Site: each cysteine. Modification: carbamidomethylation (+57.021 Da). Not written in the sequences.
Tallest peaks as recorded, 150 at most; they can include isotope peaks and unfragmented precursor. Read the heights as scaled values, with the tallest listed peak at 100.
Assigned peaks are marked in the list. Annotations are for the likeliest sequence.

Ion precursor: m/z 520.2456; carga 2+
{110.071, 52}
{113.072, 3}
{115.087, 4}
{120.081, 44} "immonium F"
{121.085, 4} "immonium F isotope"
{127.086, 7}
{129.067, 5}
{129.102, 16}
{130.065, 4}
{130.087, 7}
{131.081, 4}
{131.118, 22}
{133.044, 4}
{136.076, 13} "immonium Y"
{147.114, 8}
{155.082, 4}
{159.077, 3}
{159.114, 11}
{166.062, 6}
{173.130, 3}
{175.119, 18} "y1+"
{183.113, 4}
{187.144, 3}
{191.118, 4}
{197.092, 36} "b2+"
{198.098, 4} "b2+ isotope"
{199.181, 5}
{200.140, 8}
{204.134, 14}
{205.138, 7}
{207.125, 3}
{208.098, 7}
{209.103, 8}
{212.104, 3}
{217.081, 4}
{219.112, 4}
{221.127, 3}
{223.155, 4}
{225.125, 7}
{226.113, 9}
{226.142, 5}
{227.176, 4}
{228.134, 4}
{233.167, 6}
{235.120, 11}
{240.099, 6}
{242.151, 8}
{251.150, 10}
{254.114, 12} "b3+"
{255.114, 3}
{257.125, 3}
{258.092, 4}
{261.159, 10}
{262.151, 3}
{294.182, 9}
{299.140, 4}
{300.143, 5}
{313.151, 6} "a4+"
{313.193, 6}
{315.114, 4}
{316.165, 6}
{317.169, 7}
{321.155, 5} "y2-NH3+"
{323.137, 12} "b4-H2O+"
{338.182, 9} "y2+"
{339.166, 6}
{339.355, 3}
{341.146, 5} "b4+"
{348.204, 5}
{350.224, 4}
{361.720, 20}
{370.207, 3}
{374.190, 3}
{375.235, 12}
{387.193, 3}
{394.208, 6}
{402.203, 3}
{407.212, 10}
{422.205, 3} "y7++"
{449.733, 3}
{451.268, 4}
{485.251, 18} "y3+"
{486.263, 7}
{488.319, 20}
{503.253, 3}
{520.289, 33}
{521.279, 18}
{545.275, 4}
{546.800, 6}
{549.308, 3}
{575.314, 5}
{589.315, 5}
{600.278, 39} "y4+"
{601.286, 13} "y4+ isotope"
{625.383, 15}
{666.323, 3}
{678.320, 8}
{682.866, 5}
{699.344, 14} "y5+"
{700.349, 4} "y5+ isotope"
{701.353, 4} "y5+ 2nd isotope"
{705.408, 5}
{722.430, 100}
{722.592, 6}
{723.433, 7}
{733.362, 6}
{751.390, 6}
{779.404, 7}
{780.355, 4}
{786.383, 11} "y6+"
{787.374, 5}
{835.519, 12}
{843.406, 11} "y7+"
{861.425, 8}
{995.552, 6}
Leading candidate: VD(-18.01)GSVDFYR [fairly confident]
Bond coverage: 7 of 8 | Protein: Ficolin-2 (FCN2, Q15485) | Protein's organism: Homo sapiens

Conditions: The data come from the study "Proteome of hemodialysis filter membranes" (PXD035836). Taxon: Homo sapiens. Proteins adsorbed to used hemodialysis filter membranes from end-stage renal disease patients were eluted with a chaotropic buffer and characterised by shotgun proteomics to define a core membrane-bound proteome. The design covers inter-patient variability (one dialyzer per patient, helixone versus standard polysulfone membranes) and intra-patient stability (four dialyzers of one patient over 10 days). Conditions of this sample: material: hemodialysis membrane eluate; clinical group: end stage renal disease; treatment: hemodialysis; extract: chaotropic buffer elution; time: day 5; method: Orbitrap Exploris 480 with FAIMS. Digestion protease: trypsin. Spectra were acquired by HCD fragmentation.